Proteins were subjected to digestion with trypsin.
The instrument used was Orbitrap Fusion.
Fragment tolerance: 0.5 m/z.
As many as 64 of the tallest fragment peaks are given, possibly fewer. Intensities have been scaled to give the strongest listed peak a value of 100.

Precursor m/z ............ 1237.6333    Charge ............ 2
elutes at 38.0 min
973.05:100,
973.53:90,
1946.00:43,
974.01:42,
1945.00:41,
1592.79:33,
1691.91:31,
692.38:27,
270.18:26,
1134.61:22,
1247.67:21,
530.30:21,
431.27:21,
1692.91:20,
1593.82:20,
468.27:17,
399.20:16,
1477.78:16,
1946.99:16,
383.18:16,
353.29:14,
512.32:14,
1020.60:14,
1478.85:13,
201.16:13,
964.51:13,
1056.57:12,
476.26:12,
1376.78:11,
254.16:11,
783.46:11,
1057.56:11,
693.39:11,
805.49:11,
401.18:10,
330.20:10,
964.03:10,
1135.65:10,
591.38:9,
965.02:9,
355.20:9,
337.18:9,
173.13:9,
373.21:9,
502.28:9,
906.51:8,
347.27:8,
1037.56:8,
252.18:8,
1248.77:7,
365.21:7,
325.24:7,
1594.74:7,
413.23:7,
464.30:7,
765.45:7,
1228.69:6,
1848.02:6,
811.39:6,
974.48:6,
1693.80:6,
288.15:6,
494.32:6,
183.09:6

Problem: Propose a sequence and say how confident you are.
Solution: {"VTSIEPGVVDTELNNTITDESLK": 0.99}

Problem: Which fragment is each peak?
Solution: 173.13 (a2+), 183.09 (b2-H2O+), 201.16 (b2+), 270.18 (b3-H2O+), 288.15 (b3+), 330.20 (y3-NH3+), 347.27 (y3+), 373.21 (a4+), 383.18 (b4-H2O+), 401.18 (b4+), 476.26 (y4+), 502.28 (a5+), 512.32 (b5-H2O+), 530.30 (b5+), 591.38 (y5+), 692.38 (y6+), 693.39 (y6+ 13C), 765.45 (b8-H2O+), 783.46 (b8+), 805.49 (y7+), 906.51 (y8+), 964.03 (y18-H2O++), 973.05 (y18++), 1020.60 (y9+), 1037.56 (y19++), 1134.61 (y10+), 1135.65 (y10+ 13C), 1228.69 (prec-H2O++), 1247.67 (y11+), 1248.77 (y11+ 13C), 1376.78 (y12+), 1477.78 (y13+), 1478.85 (y13+ 13C), 1592.79 (y14+), 1593.82 (y14+ 13C), 1691.91 (y15+), 1692.91 (y15+ 13C), 1848.02 (y17+), 1945.00 (y18+), 1946.00 (y18+ 13C)

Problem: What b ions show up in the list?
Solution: b2, b3, b4, b5 and b8.

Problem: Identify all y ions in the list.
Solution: y3, y4, y5, y6, y7, y8, y9, y10, y11, y12, y13, y14, y15, y17, y18 and y19.

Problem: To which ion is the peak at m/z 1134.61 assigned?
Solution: m/z: 1134.61 | Ion: y10+ | Description: the last 10 residues (NNTITDESLK), charge 1+

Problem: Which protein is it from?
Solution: Short-chain dehydrogenase/reductase SDR (Nmar_1786, A9A3Y2), residues 179 to 201.